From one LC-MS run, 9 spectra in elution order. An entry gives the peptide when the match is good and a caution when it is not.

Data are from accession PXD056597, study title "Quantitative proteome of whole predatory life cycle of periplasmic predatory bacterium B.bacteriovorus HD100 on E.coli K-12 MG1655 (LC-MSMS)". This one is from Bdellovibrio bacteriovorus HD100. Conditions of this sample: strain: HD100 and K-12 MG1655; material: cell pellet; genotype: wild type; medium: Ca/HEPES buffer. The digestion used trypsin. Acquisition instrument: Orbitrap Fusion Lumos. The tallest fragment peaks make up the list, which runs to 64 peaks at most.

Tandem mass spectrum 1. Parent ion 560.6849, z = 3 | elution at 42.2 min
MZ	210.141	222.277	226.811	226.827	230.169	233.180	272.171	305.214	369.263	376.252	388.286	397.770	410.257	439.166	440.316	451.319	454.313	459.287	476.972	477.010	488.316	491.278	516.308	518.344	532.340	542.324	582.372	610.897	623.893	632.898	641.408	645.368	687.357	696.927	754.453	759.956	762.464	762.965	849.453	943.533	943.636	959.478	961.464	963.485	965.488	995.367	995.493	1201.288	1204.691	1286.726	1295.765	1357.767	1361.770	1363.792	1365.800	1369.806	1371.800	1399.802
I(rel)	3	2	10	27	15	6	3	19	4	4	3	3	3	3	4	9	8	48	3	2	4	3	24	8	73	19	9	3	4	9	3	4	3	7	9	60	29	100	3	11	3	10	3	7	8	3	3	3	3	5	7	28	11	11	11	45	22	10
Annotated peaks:
645.368 y5
943.533 y8
369.263 b1(2+)
397.770 b2(2+)
454.313 b3(2+)
518.344 b4(2+)
582.372 b5(2+)
632.898 b6(2+)
696.927 b7(2+)
623.893 b6-H2O(2+)
305.214 whole tag
Peptide call: [TMTpro]-K[TMTpro]GLQQTQIR (very likely, 90%)

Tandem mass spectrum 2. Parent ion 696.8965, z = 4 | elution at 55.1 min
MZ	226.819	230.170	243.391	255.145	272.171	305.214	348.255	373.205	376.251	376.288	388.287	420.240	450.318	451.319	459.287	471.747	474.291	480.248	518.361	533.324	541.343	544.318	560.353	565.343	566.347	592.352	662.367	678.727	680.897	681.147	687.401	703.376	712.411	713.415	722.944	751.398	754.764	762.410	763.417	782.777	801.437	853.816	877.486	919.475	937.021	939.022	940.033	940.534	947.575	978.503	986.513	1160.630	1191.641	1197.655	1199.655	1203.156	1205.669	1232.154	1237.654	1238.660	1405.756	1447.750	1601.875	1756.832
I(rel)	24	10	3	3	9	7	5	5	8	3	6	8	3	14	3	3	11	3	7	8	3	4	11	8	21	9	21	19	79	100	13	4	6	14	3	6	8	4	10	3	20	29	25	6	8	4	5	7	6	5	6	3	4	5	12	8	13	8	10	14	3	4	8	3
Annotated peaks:
272.171 y2
947.575 y5
474.291 y5(2+)
1405.756 y9
703.376 y9(2+)
1601.875 y11
801.437 y11(2+)
678.727 y12(3+)
754.764 y14(3+)
376.251 b1
751.398 b4
592.352 b5(2+)
255.145 y2-NH3
459.287 b2-CH4SO
687.401 b4-CH4SO
348.255 a1
680.897 prec-CH4SO(4+)
305.214 whole tag
681.147 prec-CH4SO(4+) isotope
Peptide call: [TMTpro]-AM[Oxidation]IDK[TMTpro]PVQNSEGWK[TMTpro]PR (very likely, 90%)

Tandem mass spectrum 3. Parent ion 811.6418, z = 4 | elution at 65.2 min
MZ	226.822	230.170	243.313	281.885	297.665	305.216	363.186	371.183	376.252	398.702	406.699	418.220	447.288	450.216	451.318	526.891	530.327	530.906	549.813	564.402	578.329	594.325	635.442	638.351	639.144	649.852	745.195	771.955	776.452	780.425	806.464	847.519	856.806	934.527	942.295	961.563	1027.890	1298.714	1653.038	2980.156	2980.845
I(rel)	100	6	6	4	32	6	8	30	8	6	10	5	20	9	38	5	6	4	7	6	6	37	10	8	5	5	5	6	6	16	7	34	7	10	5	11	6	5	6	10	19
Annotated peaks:
451.318 y1
564.402 y2
635.442 y3
847.519 y5
961.563 y6
549.813 y7(2+)
1298.714 y9
649.852 y9(2+)
376.252 b1
447.288 b2
594.325 b3
530.327 b3-CH4SO
305.216 whole tag
Peptide call: [TMTpro]-AAM[Oxidation]M[Oxidation]ASSEGGMDIEEVAEHNPDAIK[TMTpro] (likely, 80%); alternatively [TMTpro]-AAM[Oxidation]MASSEGGM[Oxidation]DIEEVAEHNPDAIK[TMTpro] (long shot, 10%)
Localization is not certain.

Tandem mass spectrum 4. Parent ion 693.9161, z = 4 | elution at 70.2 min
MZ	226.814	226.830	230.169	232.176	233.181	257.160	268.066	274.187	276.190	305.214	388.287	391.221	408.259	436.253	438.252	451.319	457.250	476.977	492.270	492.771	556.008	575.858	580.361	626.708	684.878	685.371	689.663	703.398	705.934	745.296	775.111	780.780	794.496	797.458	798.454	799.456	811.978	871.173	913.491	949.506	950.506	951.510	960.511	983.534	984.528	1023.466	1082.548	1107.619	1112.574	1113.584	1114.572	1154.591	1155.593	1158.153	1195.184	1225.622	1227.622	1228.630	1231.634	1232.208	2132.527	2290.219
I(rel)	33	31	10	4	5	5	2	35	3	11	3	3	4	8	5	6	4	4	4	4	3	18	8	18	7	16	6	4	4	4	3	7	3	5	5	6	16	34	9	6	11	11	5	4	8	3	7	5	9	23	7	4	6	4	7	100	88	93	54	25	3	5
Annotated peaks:
451.319 y1
580.361 y2
794.496 y4
1107.619 y7
811.978 y11(2+)
575.858 b5(2+)
705.934 b7(2+)
556.008 b9(3+)
626.708 b11(3+)
689.663 prec-NH3(4+)
305.214 whole tag
Peptide call: [TMTpro]-GLK[TMTpro]QDIFVRPDTTLEK[TMTpro] (very likely, 90%)

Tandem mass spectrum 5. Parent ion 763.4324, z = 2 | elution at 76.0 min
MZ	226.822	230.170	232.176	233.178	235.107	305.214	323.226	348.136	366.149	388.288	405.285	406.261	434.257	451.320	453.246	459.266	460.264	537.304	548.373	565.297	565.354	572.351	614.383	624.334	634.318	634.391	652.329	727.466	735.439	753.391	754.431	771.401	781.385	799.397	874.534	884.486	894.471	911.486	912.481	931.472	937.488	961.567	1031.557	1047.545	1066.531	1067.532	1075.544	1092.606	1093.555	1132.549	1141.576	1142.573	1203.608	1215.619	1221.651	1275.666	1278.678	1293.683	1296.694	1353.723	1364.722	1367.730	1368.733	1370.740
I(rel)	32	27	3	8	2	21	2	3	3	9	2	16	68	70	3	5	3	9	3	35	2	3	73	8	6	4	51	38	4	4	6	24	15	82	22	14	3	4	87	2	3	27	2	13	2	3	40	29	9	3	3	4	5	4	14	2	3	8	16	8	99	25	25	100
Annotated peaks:
451.320 y1
614.383 y2
727.466 y3
874.534 y4
961.567 y5
1092.606 y6
434.257 b1
565.297 b2
652.329 b3
799.397 b4
912.481 b5
1075.544 b6
634.318 b3-H2O
781.385 b4-H2O
894.471 b5-H2O
406.261 a1
537.304 a2
624.334 a3
771.401 a4
884.486 a5
1047.545 a6
754.431 prec-H2O(2+)
235.107 internal SF
348.136 internal MSF-H2O
366.149 internal MSF
305.214 whole tag
Peptide call: [TMTpro]-EMSFLYK[TMTpro] (near certain, 99%)

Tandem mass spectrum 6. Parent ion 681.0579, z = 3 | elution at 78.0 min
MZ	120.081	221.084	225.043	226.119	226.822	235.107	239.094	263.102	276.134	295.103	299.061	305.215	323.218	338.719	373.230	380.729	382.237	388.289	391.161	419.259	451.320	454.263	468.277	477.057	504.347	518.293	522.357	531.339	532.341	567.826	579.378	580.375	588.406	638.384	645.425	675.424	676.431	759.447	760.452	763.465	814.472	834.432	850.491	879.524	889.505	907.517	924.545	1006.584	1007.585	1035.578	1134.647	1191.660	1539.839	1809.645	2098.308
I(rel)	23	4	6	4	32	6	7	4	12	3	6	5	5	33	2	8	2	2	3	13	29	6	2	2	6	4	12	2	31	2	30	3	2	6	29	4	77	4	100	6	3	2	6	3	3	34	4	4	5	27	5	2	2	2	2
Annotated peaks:
451.320 y1
522.357 y2
579.378 y3
676.431 y4
338.719 y4(2+)
763.465 y5
382.237 y5(2+)
850.491 y6
454.263 y7(2+)
1006.584 y8
567.826 y9(2+)
419.259 b1
532.341 b2
645.425 b3
760.452 b4
907.517 b5
1035.578 b6
1134.647 b7
1191.660 b8
373.230 y5-H2O(2+)
889.505 b5-H2O
504.347 a2
879.524 a5
1007.585 a6
226.119 internal PGA
235.107 internal DF-CO
263.102 internal DF
276.134 internal FQ
391.161 internal DFQ
120.081 F immonium
305.215 whole tag
Peptide call: [TMTpro]-NILDFQVGSSPGAK[TMTpro] (near certain, 99%)

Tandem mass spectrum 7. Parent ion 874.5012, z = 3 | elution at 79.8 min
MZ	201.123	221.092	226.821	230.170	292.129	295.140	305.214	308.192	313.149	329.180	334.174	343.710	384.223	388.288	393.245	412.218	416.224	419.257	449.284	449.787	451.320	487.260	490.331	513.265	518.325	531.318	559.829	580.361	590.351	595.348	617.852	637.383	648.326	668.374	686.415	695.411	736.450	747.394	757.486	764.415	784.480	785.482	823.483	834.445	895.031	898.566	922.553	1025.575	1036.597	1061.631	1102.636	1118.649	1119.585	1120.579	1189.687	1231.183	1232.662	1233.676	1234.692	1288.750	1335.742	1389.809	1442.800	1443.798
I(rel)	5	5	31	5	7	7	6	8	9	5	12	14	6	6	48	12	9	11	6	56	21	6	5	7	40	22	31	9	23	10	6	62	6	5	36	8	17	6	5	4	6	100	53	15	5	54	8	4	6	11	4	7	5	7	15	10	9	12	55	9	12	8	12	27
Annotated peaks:
416.224 y4
487.260 y5
834.445 y8
1119.585 y11
1232.662 y12
1442.800 y14
648.326 b3
747.394 b4
590.351 b5(2+)
686.415 b7-H2O(2+)
305.214 whole tag
1120.579 y11 isotope
1233.676 y12 isotope
Peptide call: [TMTpro]-DNNVK[TMTpro]PILGLDAYIAPGSR (toss-up, 55%); alternatively [TMTpro]-DNNVK[TMTpro]PILGLDAYLAPGSR (long shot, 30%)
Mass alone cannot separate the I and L versions.
Probably co-isolated: [TMTpro]-NVPAVIYGAVTPTNVSVGEK[TMTpro] [z=3] - y1 451.320, b2 518.325, y2 580.361, y3 637.383, y4 736.450, b5 785.482, y5 823.483, b6 898.566, y6 922.553, y7 1036.597, b7 1061.631, b8 1118.649, b9 1189.687, y9 1234.692, b10 1288.750, y10 1335.742, b11 1389.809

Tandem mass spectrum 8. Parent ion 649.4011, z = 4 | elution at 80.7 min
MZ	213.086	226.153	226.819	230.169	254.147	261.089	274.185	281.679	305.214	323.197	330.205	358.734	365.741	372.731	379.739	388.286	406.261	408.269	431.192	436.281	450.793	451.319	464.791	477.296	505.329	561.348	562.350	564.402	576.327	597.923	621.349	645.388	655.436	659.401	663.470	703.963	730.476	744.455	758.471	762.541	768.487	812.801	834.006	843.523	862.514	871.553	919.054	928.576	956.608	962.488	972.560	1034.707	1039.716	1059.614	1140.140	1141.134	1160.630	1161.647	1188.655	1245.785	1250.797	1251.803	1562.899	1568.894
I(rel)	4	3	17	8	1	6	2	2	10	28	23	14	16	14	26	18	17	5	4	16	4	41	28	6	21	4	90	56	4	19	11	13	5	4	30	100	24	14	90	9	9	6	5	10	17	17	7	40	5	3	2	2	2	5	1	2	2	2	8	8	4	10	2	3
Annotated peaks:
451.319 y1
564.402 y2
663.470 y3
762.541 y4
597.923 y5(2+)
655.436 y6(2+)
703.963 y7(2+)
768.487 y8(2+)
834.006 y9(2+)
862.514 y10(2+)
919.054 y11(2+)
406.261 b1
505.329 b2
562.350 b3
659.401 b4
758.471 b5
871.553 b6
928.576 b7
1059.614 b8
1188.655 b9
730.476 a5
213.086 internal PD
254.147 internal VGP
261.089 internal ME
431.192 internal LGME
645.388 internal PDK[TMTpro]
744.455 internal PDK[TMTpro]V
843.523 internal PDK[TMTpro]VV
956.608 internal PDK[TMTpro]VVL
305.214 whole tag
Peptide call: [TMTpro]-TVGPVLGMEPDK[TMTpro]VVLK[TMTpro] (near certain, 99%)

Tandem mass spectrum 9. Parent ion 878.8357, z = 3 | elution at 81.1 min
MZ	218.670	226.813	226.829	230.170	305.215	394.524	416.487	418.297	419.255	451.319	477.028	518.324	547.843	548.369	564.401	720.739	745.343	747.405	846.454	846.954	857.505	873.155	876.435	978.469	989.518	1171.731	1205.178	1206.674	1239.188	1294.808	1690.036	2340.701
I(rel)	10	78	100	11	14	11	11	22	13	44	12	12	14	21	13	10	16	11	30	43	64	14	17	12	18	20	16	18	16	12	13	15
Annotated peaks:
451.319 y1
1171.731 y5
419.255 b1
518.324 b2
876.435 b5
989.518 b6
857.505 prec-CH4SO(3+)
873.155 prec-NH3(3+)
305.215 whole tag
Peptide call: [TMTpro]-NVNDELM[Oxidation]TLLNSSK[TMTpro]K[TMTpro] (near certain, 99%)